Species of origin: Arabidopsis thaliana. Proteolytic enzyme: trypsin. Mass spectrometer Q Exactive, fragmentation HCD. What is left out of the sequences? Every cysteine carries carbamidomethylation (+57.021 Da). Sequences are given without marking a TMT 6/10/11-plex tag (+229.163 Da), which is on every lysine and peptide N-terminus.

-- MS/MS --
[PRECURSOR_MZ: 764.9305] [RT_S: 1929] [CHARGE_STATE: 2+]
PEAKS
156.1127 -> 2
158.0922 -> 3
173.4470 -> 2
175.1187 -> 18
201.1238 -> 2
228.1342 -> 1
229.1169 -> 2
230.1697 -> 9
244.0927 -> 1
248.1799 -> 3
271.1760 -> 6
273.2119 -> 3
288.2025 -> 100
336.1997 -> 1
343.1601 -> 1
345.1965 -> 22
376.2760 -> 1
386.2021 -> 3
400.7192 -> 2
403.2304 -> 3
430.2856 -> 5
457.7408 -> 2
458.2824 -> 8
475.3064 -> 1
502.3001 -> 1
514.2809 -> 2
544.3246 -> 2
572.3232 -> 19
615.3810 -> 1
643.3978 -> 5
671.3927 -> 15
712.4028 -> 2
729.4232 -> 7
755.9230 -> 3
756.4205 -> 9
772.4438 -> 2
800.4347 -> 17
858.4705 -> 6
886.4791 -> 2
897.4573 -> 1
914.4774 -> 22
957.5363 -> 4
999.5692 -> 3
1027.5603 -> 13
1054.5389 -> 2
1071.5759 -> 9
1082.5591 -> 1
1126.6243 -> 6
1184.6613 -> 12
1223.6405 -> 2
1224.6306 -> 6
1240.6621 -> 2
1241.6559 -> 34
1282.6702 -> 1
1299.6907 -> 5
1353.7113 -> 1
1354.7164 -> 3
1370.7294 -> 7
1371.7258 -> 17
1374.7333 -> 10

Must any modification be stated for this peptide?
No modification to report.

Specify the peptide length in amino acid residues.
Length: 11 residues.

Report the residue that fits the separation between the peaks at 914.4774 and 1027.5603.
A gap of 113.0829 fits leucine or isoleucine (L/I), residue mass 113.0841.

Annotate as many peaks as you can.
175.1187 = y1 +R | 288.2025 = y2 +L | 403.2304 = y3 +D | 502.3001 = y4 +V | 615.3810 = y5 +L | 729.4232 = y6 +N | 858.4705 = y7 +E | 957.5363 = y8 +V | 1071.5759 = y9 +N | 1184.6613 = y10 +I | 345.1965 = b1 +D | 458.2824 = b2 +I | 572.3232 = b3 +N | 671.3927 = b4 +V | 800.4347 = b5 +E | 914.4774 = b6 +N | 1027.5603 = b7 +L | 1126.6243 = b8 +V | 1241.6559 = b9 +D | 158.0922 = y1-NH3 | 271.1760 = y2-NH3 | 386.2021 = y3-NH3 | 712.4028 = y6-NH3 | 897.4573 = b6-NH3 | 1223.6405 = b9-H2O | 1224.6306 = b9-NH3 | 430.2856 = a2 | 544.3246 = a3 | 643.3978 = a4 | 772.4438 = a5 | 886.4791 = a6 | 999.5692 = a7 | 755.9230 = p-H2O²⁺ | 756.4205 = p-NH3²⁺ | 201.1238 = int VE-CO | 228.1342 = int IN | 229.1169 = int VE | 244.0927 = int EN | 343.1601 = int NVE | 230.1697 = cleaved tag

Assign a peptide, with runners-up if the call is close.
{"DINVENLVDLR": "99%"}